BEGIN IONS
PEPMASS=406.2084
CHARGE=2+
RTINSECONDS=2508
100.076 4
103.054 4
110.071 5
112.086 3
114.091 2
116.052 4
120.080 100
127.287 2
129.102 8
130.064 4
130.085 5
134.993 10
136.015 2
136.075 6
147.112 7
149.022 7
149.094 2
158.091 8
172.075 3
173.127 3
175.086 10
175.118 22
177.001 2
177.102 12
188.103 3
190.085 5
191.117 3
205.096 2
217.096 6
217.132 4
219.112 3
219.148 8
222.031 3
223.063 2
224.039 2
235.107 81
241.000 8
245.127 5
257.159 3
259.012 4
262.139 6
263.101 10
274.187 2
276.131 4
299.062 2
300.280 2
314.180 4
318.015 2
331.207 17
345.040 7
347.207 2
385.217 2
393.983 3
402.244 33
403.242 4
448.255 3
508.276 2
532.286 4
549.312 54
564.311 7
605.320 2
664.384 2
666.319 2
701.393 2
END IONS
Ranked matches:
  DFFAGVR - 98%
Elemental formula: C38H54N10O10 | Precursor error: -0.2 ppm | Intensity explained: 64% | Bond coverage: 5 of 6 | Neutral mass: 810.402 Da | Order not fixed by the main ion series: D1-F2
Matched peaks:
imm R-NH3	112.086
imm F	120.080
y1-NH3	158.091
y1	175.118
FA-CO internal	191.117
FA internal	219.112
a2	235.107
y2-NH3	257.159
b2	263.101
y2	274.187
FAG internal	276.131
y3-NH3	314.180
y3	331.207
y4-NH3	385.217
y4	402.244
y5-NH3	532.286
y5	549.312

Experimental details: Digestion of the proteins employed trypsin. Measured on Q Exactive HF-X.